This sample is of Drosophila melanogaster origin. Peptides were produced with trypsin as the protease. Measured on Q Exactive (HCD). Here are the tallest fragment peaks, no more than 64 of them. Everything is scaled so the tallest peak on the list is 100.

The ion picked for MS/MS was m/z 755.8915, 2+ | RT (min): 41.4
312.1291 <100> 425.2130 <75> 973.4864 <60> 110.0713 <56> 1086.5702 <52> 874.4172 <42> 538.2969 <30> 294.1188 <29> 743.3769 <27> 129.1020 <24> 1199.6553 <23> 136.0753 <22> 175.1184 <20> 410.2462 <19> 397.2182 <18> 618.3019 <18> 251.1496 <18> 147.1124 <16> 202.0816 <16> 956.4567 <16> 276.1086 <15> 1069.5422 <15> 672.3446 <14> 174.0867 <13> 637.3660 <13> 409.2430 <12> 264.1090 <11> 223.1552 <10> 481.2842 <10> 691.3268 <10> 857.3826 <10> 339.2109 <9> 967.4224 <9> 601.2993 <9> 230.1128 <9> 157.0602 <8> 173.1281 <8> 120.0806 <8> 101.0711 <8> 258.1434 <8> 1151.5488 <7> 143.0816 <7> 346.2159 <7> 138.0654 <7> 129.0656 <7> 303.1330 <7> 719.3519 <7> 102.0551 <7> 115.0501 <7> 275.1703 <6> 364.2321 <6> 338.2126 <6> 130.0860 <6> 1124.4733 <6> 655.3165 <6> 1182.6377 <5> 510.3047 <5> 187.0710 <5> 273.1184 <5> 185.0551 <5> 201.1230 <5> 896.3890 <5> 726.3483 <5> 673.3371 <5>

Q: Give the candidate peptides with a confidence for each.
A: SSHLIVMAATNRPN
Probability: 0.99

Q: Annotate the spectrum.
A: y2 +PN 230.1128; y5 +TNR 601.2993; y6 +A 672.3446; y7 +A 743.3769; y8 +M 874.4172; y9 +V 973.4864; y10 +I 1086.5702; y11 +L 1199.6553; b3 +SSH 312.1291; b4 +L 425.2130; b5 +I 538.2969; b6 +V 637.3660; y1-H2O 115.0501; y6-NH3 655.3165; y7-NH3 726.3483; y9-NH3 956.4567; y10-NH3 1069.5422; b2-H2O 157.0602; b3-H2O 294.1188; a4 397.2182; a5 510.3047; int(AA) 143.0816; int(HL-CO) 223.1552; int(HL) 251.1496; int(HLI) 364.2321; immonium H 110.0713

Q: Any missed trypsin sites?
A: Count: 0.

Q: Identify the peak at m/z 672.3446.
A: Ion: y6. m/z: 672.3446. Corresponds to the last 6 residues (ATNRPN), charge 1+.

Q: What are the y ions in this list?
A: y2, y5, y6, y7, y8, y9, y10 and y11.